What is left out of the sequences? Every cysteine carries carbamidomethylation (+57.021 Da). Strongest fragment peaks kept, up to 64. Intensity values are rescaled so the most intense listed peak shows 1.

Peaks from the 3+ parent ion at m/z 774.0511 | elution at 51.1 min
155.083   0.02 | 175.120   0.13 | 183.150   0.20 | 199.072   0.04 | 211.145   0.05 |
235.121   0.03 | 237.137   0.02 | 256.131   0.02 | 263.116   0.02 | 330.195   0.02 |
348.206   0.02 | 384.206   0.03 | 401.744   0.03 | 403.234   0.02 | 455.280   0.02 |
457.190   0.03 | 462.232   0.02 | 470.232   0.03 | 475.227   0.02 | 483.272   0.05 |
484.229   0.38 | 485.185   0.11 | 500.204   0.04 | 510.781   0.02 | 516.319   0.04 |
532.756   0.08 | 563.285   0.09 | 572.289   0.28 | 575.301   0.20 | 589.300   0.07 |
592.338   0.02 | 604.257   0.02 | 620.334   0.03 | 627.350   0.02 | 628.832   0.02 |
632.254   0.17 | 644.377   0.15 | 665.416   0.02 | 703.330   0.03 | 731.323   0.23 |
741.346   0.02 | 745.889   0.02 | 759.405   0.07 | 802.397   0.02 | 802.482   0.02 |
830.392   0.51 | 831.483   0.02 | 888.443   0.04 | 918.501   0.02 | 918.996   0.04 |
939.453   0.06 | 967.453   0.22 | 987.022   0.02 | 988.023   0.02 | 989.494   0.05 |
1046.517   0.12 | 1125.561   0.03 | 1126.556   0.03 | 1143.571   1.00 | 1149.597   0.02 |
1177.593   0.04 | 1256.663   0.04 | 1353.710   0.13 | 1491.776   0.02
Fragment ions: y1 at 175.120; y3 at 403.234; y4 at 516.319; y5 at 644.377; y6 at 759.405; y7 at 888.443; y8 at 989.494; y9 at 1046.517; y10 at 1143.571; y10^2+ at 572.289; y11 at 1256.663; y11^2+ at 628.832; y12 at 1353.710; y13^2+ at 745.889; y16^2+ at 918.501; y17^2+ at 987.022; b4 at 485.185; b5 at 632.254; b6 at 731.323; b7 at 830.392; b8 at 967.453; b8^2+ at 484.229; b9^2+ at 532.756; b10 at 1177.593; b10^2+ at 589.300; y5-NH3 at 627.350; y10-H2O at 1125.561; y10-H2O^2+ at 563.285; b2-H2O at 199.072; b8-H2O^2+ at 475.227; a4 at 457.190; a5 at 604.257; a6 at 703.330; a7 at 802.397; a8 at 939.453; a10 at 1149.597; internal-PG at 155.083; internal-PL-CO at 183.150; internal-PL at 211.145; internal-HP at 235.121; internal-VH at 237.137; internal-PGT at 256.131; internal-HPL at 348.206; internal-HFV at 384.206; internal-HFVV at 483.272; internal-PGTED at 500.204; y10-H2O isotope at 1126.556
Best hit: (+42.01)-SSMHFVVHPLPGTEDQLIDR - almost certain
PTMs: acetylation on the N-terminus
Formula: C102H158N28O32S
Precursor error: -0.1 ppm
Intensity explained: 90%
Source protein: HECT-type E3 ubiquitin transferase (LOC113492745, A0A7E5VD20)
Protein's organism: Trichoplusia ni

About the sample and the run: The biological source of the sample is Trichoplusia ni. Experimental condition: strain: High Five cells; material: purified recombinant human UBR4/KCMF1/CALM1 complex with copurified insect proteins; extract: HisTrap affinity and size-exclusion purification. The digestion used trypsin. Which instrument and fragmentation? Orbitrap Exploris 480 and HCD.